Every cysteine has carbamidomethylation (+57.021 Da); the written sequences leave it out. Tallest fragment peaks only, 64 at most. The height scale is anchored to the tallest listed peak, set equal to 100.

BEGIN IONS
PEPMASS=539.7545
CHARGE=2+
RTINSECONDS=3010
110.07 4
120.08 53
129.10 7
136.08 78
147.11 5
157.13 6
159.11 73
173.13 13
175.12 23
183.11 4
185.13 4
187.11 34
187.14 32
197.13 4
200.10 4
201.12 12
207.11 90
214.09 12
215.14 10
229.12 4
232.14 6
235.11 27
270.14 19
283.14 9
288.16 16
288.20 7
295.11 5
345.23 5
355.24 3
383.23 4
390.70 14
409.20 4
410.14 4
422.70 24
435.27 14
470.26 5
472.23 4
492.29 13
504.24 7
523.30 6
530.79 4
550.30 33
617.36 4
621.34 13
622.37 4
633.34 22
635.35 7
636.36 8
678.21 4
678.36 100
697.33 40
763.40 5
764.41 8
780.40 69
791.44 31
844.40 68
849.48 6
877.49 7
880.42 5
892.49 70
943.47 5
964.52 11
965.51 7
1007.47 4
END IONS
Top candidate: AYFM(ox)DFLR, 99%
Modified residues: oxidation on M4; Chemical formula: C51H71N11O13S; Explained intensity: 49%; Bond coverage: 7 of 7; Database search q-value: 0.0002; Measured neutral mass: 1077.494 Da; Residues the ladder does not order: none
Identified fragments: a2 207.11; Y immonium 136.08; y6-CH4SO 780.40; y6 844.40; F immonium 120.08; y5 697.33; y4 550.30; b2 235.11; y6²⁺ 422.70; y1 175.12; y5-CH4SO 633.34; y3 435.27; y6-CH4SO²⁺ 390.70; y2 288.20; y7²⁺ 504.24; y7-CH4SO 943.47; internal FM(ox)D 410.14; y7-CH4SO²⁺ 472.23; y7 1007.47

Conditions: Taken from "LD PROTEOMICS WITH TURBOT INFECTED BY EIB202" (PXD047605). Origin (species): Scophthalmus maximus. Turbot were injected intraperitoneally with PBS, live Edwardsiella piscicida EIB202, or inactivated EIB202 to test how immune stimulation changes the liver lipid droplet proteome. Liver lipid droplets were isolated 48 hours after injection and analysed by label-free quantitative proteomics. Sample conditions: material: liver lipid droplets; time: 48 hours post-injection; treatment: PBS injection (control). Digestion: trypsin. Note that the data were acquired on Q Exactive HF with HCD fragmentation.